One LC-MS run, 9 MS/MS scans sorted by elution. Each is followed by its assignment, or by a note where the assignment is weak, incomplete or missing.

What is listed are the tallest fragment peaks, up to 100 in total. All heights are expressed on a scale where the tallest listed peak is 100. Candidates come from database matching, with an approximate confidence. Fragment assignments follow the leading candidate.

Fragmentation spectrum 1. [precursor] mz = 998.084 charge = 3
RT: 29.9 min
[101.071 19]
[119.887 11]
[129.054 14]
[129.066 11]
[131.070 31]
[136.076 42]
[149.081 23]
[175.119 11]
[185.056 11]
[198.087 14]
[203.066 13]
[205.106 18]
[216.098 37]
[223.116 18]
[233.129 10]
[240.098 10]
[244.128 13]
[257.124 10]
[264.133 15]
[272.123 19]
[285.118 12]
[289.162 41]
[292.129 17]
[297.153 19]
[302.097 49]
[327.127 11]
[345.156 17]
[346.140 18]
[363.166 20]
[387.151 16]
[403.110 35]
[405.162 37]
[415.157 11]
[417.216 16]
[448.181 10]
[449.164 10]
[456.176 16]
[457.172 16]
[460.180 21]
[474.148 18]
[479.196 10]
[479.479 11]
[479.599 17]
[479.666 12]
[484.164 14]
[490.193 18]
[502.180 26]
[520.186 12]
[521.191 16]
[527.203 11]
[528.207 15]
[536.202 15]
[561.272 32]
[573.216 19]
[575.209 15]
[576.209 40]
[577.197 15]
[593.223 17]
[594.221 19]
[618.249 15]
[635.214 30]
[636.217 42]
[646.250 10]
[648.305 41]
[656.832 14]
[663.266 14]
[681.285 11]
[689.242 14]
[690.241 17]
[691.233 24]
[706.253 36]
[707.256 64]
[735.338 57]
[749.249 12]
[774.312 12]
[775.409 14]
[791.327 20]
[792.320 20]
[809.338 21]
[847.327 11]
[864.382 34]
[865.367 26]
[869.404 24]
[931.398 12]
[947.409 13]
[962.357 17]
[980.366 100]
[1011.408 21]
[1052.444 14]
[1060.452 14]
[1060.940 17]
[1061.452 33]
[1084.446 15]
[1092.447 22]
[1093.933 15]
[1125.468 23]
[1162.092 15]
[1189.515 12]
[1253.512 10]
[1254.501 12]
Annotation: [(101.071, "a1"), (136.076, "immonium Y"), (175.119, "y1"), (198.087, "b2-H2O"), (216.098, "b2"), (285.118, "b3-H2O"), (289.162, "y3"), (415.157, "NN[+0.9840]QG internal"), (417.216, "y4"), (448.181, "b4-H2O"), (449.164, "b4-NH3"), (490.193, "PYNN[+0.9840] internal"), (536.202, "b5-NH3"), (561.272, "y6"), (618.249, "y12-H2O 2+"), (648.305, "y7"), (663.266, "b6-H2O"), (681.285, "b6"), (735.338, "y8"), (791.327, "b7-H2O"), (792.320, "b7-NH3"), (809.338, "b7"), (864.382, "y9"), (1011.408, "y10"), (1052.444, "b9-NH3"), (1060.452, "y20-CH4SO 2+"), (1061.452, "y11-CH4SO"), (1092.447, "y20 2+"), (1125.468, "y11"), (1189.515, "y12-CH4SO"), (1253.512, "y12")]
Rank 1: QSSYSQQPYNN[+0.9840]QGQQQNM[+15.9949]ESSGSQGGR (prob. 0.35) / QSSYSQQPYN[+0.9840]NQGQQQNM[+15.9949]ESSGSQGGR (prob. 0.25) / QSSYSQQPYNNQGQQQ[+0.9840]NM[+15.9949]ESSGSQGGR (prob. 0.10) / QSSYSQQPYNNQGQQ[+0.9840]QNM[+15.9949]ESSGSQGGR (prob. 0.05)
The fragments leave the site open.

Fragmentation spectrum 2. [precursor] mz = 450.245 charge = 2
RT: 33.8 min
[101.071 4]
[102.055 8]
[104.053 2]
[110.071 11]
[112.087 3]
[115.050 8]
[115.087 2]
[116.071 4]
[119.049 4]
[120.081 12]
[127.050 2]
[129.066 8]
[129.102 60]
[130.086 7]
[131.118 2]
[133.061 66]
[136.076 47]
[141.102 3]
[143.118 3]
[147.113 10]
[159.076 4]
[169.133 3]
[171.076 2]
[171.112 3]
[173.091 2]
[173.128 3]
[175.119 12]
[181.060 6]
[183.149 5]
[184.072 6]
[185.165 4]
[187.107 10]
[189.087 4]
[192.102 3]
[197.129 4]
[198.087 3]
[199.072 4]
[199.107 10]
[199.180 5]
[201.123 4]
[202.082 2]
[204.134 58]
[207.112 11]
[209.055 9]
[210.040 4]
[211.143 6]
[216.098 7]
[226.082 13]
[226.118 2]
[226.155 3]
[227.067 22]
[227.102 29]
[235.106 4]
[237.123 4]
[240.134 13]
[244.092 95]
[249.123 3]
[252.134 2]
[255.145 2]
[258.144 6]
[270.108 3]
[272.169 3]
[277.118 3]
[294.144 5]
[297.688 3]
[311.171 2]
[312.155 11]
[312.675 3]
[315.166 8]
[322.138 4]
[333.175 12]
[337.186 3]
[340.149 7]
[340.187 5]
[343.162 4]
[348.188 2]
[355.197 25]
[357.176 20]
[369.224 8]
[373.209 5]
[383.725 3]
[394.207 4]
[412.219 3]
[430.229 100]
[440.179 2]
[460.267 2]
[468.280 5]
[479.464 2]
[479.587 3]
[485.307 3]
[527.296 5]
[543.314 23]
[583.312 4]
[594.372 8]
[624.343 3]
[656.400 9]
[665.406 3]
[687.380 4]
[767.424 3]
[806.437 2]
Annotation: [(101.071, "a1"), (187.107, "y2"), (216.098, "a2"), (226.082, "b2-H2O"), (227.067, "b2-NH3"), (240.134, "y3-H2O"), (244.092, "b2"), (258.144, "y3"), (311.171, "y4-H2O"), (340.149, "b3-NH3"), (357.176, "b3"), (412.219, "y5-H2O"), (430.229, "y5"), (543.314, "y6"), (656.400, "y7")]
Rank 1: QDLLTAAPA (prob. 0.85) / DQLLTAAPA (prob. 0.05)
These differ by one swap of neighbours.

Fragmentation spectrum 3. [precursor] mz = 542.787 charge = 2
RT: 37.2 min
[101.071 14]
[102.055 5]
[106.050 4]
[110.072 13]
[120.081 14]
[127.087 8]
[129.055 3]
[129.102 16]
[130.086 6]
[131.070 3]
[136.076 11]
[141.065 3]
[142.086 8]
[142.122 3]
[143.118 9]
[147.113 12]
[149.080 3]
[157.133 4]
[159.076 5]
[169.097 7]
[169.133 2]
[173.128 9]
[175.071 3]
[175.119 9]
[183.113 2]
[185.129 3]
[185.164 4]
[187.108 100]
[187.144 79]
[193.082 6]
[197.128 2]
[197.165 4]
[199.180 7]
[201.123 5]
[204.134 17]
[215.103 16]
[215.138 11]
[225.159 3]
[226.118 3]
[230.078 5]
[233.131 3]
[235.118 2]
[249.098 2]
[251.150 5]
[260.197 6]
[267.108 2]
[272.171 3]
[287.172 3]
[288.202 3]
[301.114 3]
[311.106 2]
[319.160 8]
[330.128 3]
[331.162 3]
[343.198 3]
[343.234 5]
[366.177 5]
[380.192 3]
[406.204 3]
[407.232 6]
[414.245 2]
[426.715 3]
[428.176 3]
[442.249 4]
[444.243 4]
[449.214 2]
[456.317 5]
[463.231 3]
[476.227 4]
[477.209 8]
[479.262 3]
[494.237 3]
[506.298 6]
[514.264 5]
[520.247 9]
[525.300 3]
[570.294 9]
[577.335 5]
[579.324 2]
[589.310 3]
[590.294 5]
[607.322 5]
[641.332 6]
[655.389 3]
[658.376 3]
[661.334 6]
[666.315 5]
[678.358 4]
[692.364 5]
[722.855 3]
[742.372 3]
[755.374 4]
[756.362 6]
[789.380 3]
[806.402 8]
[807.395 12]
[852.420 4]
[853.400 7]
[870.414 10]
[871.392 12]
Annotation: [(101.071, "immonium Q"), (102.055, "immonium E"), (106.050, "y1"), (110.072, "immonium H"), (175.071, "y2-H2O"), (187.144, "a2"), (193.082, "y2"), (197.128, "b2-H2O"), (215.138, "b2"), (343.198, "b3"), (366.177, "VEH internal"), (380.192, "EHL internal"), (426.715, "y8-H2O 2+"), (479.262, "VEHL internal"), (494.237, "QVEH internal"), (514.264, "y5"), (742.372, "y7"), (852.420, "y8-H2O"), (853.400, "y8-NH3")]
Rank 1: TIQVEHLASS (prob. 0.50)

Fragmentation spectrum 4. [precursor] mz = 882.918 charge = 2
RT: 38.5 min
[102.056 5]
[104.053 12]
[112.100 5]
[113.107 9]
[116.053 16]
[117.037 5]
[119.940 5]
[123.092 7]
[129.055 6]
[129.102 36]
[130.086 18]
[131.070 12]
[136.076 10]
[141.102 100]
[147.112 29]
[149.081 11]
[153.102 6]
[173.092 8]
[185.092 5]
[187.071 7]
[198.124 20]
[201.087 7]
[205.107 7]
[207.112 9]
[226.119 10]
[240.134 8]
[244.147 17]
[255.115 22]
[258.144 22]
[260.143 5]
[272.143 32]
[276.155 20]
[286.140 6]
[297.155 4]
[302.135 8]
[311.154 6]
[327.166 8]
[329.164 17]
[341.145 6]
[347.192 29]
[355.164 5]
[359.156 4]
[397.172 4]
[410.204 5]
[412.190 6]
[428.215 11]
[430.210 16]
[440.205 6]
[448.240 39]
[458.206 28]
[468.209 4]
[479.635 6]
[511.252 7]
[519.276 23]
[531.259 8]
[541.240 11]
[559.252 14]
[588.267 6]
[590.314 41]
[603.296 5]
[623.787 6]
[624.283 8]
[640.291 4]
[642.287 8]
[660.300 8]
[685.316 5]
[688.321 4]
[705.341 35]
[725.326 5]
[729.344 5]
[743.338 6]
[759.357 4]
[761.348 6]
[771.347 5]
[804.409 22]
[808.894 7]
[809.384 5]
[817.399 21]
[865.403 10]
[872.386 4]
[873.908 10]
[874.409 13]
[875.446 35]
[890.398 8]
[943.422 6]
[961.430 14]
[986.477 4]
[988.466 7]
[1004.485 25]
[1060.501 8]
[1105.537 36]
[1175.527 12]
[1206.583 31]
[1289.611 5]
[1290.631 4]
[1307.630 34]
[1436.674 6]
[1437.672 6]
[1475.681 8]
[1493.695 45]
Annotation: [(102.056, "immonium E"), (104.053, "immonium M"), (129.102, "y1-H2O"), (130.086, "y1-NH3"), (147.112, "y1"), (198.124, "a2"), (226.119, "b2"), (327.166, "b3"), (347.192, "y3"), (448.240, "y4"), (468.209, "b5-NH3"), (874.409, "parent-NH3 2+")]
Rank 1: QPTASSDLRMETTP[+15.9949]SK (prob. 0.20) / LSEGASYLDHTFPAEK (prob. 0.05)
More than one peptide fits the precursor and some of the fragments.

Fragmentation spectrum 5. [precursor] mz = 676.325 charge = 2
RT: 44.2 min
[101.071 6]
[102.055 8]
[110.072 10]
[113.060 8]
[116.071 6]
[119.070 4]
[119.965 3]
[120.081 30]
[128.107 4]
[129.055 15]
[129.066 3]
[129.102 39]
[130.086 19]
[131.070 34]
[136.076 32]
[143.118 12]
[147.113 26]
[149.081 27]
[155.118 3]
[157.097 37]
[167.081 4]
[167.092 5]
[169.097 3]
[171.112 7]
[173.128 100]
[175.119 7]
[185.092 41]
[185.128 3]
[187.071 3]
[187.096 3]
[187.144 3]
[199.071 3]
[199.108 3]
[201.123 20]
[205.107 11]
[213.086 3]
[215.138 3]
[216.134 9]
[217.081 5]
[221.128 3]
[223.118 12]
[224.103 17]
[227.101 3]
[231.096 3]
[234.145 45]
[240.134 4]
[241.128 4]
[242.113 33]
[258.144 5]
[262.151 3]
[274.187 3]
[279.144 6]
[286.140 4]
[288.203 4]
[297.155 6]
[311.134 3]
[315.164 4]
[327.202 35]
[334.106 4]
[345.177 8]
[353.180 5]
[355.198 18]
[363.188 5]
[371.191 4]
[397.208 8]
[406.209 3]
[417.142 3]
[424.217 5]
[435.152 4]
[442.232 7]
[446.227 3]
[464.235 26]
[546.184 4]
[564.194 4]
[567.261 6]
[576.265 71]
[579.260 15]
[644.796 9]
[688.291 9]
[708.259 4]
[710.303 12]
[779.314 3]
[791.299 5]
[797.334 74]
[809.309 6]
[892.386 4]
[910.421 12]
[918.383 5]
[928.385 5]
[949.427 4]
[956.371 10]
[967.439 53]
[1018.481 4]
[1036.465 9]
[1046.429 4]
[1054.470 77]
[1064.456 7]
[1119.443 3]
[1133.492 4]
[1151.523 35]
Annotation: [(102.055, "immonium E"), (129.102, "y1-H2O"), (130.086, "y1-NH3"), (143.118, "GI-CO internal"), (147.113, "y1"), (157.097, "PS-CO internal"), (167.081, "PS-H2O internal"), (171.112, "GI internal"), (173.128, "a2"), (185.092, "PS internal"), (199.071, "DT-H2O internal"), (201.123, "b2"), (213.086, "TE-H2O internal"), (216.134, "y2-H2O"), (217.081, "DT internal"), (224.103, "PSG-H2O internal"), (231.096, "TE internal"), (234.145, "y2"), (240.134, "SGI-H2O internal"), (242.113, "PSG internal"), (258.144, "SGI internal"), (334.106, "SMD internal"), (345.177, "y3-H2O"), (355.198, "LPSG internal"), (363.188, "y3"), (424.217, "b5-H2O"), (435.152, "SMDT internal"), (442.232, "b5"), (446.227, "y4-H2O"), (464.235, "y4"), (567.261, "y11-H2O 2+"), (576.265, "y11 2+"), (579.260, "y5"), (710.303, "y6"), (797.334, "y7"), (910.421, "y8"), (949.427, "y9-H2O"), (967.439, "y9"), (1036.465, "y10-H2O"), (1054.470, "y10"), (1151.523, "y11")]
Rank 1: SLPSGISMDTESK (prob. 0.99)

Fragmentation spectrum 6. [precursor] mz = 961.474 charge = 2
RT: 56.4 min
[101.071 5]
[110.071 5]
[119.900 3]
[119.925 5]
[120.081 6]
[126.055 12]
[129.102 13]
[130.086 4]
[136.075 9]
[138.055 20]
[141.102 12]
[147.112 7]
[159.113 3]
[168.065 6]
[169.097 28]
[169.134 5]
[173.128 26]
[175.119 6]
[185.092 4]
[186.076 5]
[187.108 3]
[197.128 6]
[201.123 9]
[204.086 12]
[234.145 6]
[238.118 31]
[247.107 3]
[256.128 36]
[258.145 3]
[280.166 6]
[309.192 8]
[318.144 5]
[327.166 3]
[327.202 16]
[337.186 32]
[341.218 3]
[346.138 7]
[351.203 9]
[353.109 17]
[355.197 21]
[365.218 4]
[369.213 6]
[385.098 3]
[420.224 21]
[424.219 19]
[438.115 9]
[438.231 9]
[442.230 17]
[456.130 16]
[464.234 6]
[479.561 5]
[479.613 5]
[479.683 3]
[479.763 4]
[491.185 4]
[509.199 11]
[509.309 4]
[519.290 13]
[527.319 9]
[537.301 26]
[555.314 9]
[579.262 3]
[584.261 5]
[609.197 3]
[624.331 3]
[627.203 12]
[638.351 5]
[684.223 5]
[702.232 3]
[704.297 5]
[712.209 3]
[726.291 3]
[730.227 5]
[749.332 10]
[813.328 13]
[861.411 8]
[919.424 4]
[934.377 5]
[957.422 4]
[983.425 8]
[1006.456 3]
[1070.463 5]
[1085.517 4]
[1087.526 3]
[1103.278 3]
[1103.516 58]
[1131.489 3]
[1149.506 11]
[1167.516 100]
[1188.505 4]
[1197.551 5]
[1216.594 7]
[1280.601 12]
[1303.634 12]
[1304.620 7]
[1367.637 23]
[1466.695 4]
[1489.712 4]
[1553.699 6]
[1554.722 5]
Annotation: [(129.102, "y1-H2O"), (130.086, "y1-NH3"), (147.112, "y1"), (173.128, "a2"), (201.123, "b2"), (234.145, "y2"), (238.118, "PAS-H2O internal"), (256.128, "PAS internal"), (258.145, "ASV internal"), (280.166, "b3-H2O"), (341.218, "a4"), (351.203, "b4-H2O"), (355.197, "VPAS internal"), (369.213, "b4"), (438.231, "b5-H2O"), (442.230, "PASVS internal"), (464.234, "y4"), (527.319, "a6"), (537.301, "b6-H2O"), (555.314, "b6"), (579.262, "y5"), (584.261, "y11 2+"), (624.331, "b7-H2O"), (726.291, "y6"), (749.332, "y7-CH4SO"), (813.328, "y7"), (861.411, "y17 2+"), (983.425, "y9"), (1070.463, "y10"), (1103.516, "y11-CH4SO"), (1149.506, "y11-H2O"), (1167.516, "y11"), (1280.601, "y12"), (1303.634, "y13-CH4SO"), (1367.637, "y13"), (1466.695, "y14")]
Rank 1: TVPASVSLPSGISM[+15.9949]DTESK (prob. 0.99)

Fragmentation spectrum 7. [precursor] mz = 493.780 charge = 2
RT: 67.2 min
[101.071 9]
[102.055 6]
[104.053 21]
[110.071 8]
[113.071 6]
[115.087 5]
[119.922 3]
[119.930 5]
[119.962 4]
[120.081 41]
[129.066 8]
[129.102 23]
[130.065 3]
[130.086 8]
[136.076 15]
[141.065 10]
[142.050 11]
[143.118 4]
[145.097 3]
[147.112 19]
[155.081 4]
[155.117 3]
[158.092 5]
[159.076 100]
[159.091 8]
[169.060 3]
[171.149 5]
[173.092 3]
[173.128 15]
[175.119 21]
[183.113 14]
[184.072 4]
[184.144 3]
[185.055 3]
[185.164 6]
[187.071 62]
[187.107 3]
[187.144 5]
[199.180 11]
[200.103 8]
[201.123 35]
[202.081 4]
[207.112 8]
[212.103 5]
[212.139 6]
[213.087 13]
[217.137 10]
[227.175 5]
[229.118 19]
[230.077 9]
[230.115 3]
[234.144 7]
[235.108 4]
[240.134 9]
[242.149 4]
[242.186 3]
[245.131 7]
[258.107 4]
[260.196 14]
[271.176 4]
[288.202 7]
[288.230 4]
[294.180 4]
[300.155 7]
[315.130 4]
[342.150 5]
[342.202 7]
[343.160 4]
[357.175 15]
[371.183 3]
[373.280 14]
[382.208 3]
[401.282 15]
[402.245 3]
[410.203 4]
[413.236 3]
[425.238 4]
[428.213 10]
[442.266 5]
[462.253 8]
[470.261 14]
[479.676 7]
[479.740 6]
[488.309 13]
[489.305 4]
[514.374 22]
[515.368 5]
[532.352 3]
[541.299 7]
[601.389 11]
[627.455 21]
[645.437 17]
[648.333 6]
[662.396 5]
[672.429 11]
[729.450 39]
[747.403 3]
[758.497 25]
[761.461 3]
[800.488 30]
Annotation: [(129.102, "y1-H2O"), (130.086, "y1-NH3"), (147.112, "y1"), (159.076, "a2"), (169.060, "b2-H2O"), (187.071, "b2"), (200.103, "AAG internal"), (230.115, "a3"), (242.149, "GAL internal"), (242.186, "y2-H2O"), (258.107, "b3"), (260.196, "y2"), (300.155, "ALD internal"), (315.130, "b4"), (342.202, "LDL internal"), (357.175, "GALD internal"), (373.280, "y3"), (413.236, "ALDL internal"), (488.309, "y4"), (601.389, "y5"), (672.429, "y6"), (729.450, "y7"), (800.488, "y8")]
Rank 1: N[+0.9840]AAGALDLLK (prob. 0.98)

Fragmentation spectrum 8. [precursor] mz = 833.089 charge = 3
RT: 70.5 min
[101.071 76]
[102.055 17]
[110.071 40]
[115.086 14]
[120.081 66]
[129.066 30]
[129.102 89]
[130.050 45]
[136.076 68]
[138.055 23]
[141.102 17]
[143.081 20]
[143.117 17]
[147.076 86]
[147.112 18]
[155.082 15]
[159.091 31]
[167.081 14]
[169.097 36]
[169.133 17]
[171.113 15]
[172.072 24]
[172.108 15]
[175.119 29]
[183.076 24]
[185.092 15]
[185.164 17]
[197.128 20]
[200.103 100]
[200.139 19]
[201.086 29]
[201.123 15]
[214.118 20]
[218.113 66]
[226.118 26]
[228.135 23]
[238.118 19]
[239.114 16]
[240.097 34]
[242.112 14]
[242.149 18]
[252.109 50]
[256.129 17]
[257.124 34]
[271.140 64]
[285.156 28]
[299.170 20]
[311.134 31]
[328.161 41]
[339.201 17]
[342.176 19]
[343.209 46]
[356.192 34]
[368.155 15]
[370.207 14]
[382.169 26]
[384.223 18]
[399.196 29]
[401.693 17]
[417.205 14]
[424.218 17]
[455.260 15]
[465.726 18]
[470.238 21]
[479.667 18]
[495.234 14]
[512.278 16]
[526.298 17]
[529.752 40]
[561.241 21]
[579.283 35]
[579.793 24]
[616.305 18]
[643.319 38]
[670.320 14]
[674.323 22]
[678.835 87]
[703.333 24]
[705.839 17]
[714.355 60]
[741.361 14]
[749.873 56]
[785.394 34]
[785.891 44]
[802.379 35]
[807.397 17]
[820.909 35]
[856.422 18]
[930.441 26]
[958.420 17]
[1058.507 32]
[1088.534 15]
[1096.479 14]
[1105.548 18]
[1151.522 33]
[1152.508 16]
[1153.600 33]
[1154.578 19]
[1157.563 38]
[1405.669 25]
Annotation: [(101.071, "a1"), (102.055, "immonium E"), (120.081, "immonium F"), (129.102, "y1-H2O"), (147.112, "y1"), (200.139, "y2-H2O"), (201.123, "y2-NH3"), (239.114, "b2-H2O"), (240.097, "b2-NH3"), (257.124, "b2"), (370.207, "b3"), (1157.563, "b11")]
Rank 1: QQLQVTGDASESAEDIFFRRAK isolated at M+1 (prob. 0.35)

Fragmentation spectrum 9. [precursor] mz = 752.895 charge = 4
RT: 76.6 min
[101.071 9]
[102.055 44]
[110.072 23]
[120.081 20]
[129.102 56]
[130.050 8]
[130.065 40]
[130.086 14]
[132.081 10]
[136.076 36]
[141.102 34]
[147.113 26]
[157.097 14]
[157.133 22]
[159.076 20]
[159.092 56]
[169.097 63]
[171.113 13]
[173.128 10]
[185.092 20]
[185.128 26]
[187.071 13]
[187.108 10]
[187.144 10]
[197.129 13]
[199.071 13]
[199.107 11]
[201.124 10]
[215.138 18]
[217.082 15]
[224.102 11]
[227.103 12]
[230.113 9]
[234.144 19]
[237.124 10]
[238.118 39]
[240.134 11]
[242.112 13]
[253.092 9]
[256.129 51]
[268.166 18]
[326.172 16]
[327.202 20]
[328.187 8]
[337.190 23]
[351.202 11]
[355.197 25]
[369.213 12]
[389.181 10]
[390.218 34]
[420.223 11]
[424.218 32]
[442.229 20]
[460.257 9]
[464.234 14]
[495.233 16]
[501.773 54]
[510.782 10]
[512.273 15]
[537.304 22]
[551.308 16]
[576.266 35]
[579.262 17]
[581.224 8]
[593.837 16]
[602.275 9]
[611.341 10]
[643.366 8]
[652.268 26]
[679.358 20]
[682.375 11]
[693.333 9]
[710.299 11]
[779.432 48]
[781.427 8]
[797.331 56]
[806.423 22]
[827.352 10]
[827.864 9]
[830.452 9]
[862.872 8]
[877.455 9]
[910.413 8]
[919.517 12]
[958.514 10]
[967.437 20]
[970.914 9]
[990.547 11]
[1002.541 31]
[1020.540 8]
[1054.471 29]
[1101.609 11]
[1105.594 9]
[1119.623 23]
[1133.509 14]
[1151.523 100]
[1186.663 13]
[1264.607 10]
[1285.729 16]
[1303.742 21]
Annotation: [(102.055, "immonium E"), (110.072, "immonium H"), (129.102, "y1-H2O"), (130.086, "y1-NH3"), (136.076, "immonium Y"), (147.113, "y1"), (157.133, "a2"), (185.128, "b2"), (224.102, "PSG-H2O internal"), (234.144, "y2"), (238.118, "PAS-H2O internal"), (242.112, "PSG internal"), (256.129, "PAS internal"), (268.166, "VPA internal"), (355.197, "VPAS internal"), (369.213, "TVPA internal"), (442.229, "PASVS internal"), (464.234, "y4"), (495.233, "PPHY internal"), (576.266, "y11 2+"), (579.262, "y5"), (593.837, "b11-H2O 2+"), (643.366, "b12-H2O 2+"), (679.358, "b6"), (693.333, "PPHYPT internal"), (710.299, "y6"), (797.331, "y7"), (877.455, "b8"), (910.413, "y8"), (967.437, "y9"), (990.547, "b9"), (1054.471, "y10"), (1133.509, "y11-H2O"), (1151.523, "y11"), (1186.663, "b11-H2O"), (1264.607, "y12"), (1285.729, "b12-H2O"), (1303.742, "b12")]
Rank 1: LAPPHYPTLLTVPASVSLPSGISMDTESK (prob. 0.99)

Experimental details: Biological source: Homo sapiens. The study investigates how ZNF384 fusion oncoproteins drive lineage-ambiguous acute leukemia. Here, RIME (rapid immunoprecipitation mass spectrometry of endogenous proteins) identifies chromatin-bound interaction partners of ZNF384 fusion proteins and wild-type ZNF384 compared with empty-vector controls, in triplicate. For digestion, trypsin was used. Spectra were acquired by HCD fragmentation; the instrument was Q Exactive.